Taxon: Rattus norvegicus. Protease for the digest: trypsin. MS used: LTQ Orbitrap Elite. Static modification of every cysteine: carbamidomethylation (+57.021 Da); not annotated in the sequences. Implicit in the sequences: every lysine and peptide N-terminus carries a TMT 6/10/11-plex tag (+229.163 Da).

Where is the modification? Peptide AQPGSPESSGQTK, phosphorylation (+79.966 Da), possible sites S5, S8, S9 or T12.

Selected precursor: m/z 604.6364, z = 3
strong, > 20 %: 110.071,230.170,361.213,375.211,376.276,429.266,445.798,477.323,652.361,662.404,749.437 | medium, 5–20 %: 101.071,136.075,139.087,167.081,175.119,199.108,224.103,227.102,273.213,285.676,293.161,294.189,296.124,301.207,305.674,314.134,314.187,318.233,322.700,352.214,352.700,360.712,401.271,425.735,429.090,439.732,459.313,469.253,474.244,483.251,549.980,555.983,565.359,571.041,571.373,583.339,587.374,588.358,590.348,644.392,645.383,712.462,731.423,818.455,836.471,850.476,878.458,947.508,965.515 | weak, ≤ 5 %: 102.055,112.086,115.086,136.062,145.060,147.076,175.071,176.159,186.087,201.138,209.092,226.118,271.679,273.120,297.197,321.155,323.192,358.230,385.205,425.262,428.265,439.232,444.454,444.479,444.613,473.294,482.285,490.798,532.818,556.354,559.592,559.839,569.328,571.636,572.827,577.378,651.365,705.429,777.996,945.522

It sits on S5: AQPGS(ph)PESSGQTK. Ion evidence (y6 at 836.471 and y7 at 965.515) fits S5, not S8. The signal assigned to y5 at 749.437, y6 at 836.471 and y7 at 965.515 is compatible with S5 and not with S9. The site that agrees with y2 at 477.323, y4 at 662.404 and y5 at 749.437 is S5 and not T12.

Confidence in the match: near certain
Ion assignments: 101.071 Q immonium | 102.055 E immonium | 145.060 internal SG | 147.076 internal SS-CO | 175.071 internal SS | 186.087 internal GQ | 199.108 internal PE-CO | 209.092 internal PE-H2O | 226.118 internal QP | 227.102 internal PE | 230.170 intact tag | 273.120 internal SGQ | 273.213 a1 | 294.189 y3-H2O++ | 296.124 internal PES-H2O | 301.207 b1 | 314.134 internal PES | 322.700 y4-H2O++ | 323.192 y4-NH3++ | 376.276 y1 | 401.271 a2 | 429.266 b2 | 459.313 y2-H2O | 477.323 y2 | 583.339 b4 | 587.374 y3-H2O | 588.358 y3-NH3 | 644.392 y4-H2O | 645.383 y4-NH3 | 652.361 b5-H3PO4 | 662.404 y4 | 731.423 y5-H2O | 749.437 y5 | 818.455 y6-H2O | 836.471 y6 | 878.458 b7-H3PO4 | 947.508 y7-H2O | 965.515 y7